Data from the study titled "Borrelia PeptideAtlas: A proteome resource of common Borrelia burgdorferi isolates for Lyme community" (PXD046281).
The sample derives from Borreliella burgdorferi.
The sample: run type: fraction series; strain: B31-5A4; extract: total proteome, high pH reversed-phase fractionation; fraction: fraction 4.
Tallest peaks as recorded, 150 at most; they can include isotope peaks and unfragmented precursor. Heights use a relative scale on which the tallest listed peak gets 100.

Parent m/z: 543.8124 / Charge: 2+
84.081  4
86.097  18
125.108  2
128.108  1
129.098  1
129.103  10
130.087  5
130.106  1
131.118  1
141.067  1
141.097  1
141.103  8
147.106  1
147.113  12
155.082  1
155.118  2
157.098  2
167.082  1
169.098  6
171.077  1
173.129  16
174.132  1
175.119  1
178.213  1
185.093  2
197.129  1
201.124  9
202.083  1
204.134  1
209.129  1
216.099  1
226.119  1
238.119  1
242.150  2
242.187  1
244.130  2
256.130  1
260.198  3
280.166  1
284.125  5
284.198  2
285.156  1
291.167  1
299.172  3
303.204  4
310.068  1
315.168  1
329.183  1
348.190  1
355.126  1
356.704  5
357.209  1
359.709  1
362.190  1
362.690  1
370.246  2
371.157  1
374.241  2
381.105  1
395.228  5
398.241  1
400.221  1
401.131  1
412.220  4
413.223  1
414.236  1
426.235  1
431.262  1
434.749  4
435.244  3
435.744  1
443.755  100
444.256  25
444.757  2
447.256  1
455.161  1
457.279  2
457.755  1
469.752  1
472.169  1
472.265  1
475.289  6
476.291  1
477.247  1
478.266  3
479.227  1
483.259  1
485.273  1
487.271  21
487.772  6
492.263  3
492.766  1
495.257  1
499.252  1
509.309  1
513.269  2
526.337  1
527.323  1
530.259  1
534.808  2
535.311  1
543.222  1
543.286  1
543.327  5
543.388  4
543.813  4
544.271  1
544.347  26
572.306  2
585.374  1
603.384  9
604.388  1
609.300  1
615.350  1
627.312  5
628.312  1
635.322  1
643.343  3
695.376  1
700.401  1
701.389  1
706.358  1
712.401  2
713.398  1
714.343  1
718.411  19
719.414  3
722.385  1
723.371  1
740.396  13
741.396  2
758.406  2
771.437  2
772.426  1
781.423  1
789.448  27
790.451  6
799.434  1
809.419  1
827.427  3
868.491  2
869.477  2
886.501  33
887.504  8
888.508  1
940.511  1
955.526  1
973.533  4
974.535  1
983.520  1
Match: not identified
Neutral mass: 1085.610 Da